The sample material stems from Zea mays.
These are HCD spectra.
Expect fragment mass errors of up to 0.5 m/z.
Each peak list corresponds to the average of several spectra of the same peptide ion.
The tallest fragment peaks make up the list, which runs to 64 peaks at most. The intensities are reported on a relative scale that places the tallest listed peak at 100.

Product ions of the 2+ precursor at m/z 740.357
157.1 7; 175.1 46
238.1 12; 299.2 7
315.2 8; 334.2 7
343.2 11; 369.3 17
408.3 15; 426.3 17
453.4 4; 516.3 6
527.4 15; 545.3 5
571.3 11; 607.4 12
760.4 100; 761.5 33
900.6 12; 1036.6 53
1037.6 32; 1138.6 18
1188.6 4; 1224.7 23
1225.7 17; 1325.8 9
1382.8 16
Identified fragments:
ion	m/z
y1	175.1
y7	760.4
y9	1036.6
y11	1224.7
y12	1325.8
y13	1382.8
b4	343.2
b6	607.4
y1-H2O	157.1
y4-NH3	516.3
b3-H2O	238.1
b5-H2O	426.3
a4	315.2
y7 M+1	761.5
y9 M+1	1037.6
y11 M+1	1225.7
Putative peptide: PGTSTYIAGVQDDR 0.99
PTMs: none
Elemental formula: C62H98N18O24